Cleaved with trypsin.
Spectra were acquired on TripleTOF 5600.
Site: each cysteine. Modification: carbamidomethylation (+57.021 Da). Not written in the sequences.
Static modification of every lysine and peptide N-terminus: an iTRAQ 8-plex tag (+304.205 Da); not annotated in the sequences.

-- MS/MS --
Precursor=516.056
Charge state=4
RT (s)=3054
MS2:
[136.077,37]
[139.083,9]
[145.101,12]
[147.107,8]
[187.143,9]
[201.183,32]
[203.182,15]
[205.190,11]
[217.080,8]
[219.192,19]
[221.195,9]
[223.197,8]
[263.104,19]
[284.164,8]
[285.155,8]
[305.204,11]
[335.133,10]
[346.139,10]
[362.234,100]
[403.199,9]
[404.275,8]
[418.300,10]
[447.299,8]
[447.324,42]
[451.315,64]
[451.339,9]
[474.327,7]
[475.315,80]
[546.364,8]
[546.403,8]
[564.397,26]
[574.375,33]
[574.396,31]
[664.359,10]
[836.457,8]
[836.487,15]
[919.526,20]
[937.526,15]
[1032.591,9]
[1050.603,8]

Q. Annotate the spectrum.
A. 136.077 (imm Y), 217.080 (internal DT), 285.155 (internal GNL), 335.133 (internal YGN), 362.234 (b1), 447.324 (a2), 451.315 (y1), 475.315 (b2), 564.397 (y2), 574.396 (b3), 836.487 (b5), 919.526 (b6-H2O), 937.526 (b6), 1032.591 (b7-H2O), 1050.603 (b7)

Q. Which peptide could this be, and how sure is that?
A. GLVFDTLYGNLLK (99%)

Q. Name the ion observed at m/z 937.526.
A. Assignment for m/z 937.526: b6, i.e. the first 6 residues (GLVFDT), charge 1+.

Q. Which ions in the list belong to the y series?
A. y1 and y2.